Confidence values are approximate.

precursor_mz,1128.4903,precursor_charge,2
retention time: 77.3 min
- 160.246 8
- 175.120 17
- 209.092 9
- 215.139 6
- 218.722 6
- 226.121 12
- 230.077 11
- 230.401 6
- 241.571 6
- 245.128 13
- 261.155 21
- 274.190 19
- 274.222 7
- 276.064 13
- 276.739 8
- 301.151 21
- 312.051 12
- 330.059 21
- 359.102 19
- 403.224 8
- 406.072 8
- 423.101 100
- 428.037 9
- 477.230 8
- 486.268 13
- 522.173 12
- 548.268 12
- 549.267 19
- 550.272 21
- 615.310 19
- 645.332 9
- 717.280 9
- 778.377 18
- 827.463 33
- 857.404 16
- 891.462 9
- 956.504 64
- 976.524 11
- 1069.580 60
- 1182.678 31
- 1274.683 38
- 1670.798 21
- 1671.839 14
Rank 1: C[+57.0215]DM[+15.9949]VDDEELLELVEM[+15.9949]EVR
P(correct): 0.99
Close rivals: none found
PTMs: carbamidomethylation on C1, oxidation on M3 and oxidation on M15 | Chemical formula: C91H150N22O38S3 | Theoretical neutral mass: 2254.9644 Da | Precursor mass error: +0.8 ppm | Cleavages seen: 9 of 17 | Measured neutral mass: 2254.966 Da
Annotation: 175.120 (y1 +R), 274.190 (y2 +V), 403.224 (y3 +E), 550.272 (y4 +M[+15.9949]), 778.377 (y6 +VE), 891.462 (y7 +L), 276.064 (b2 +C[+57.0215]D), 423.101 (b3 +M[+15.9949]), 522.173 (b4 +V), 486.268 (y4-CH4SO), 615.310 (y5-CH4SO), 827.463 (y7-CH4SO), 956.504 (y8-CH4SO), 1182.678 (y10-CH4SO), 359.102 (b3-CH4SO)

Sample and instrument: Peptides were produced with trypsin as the protease.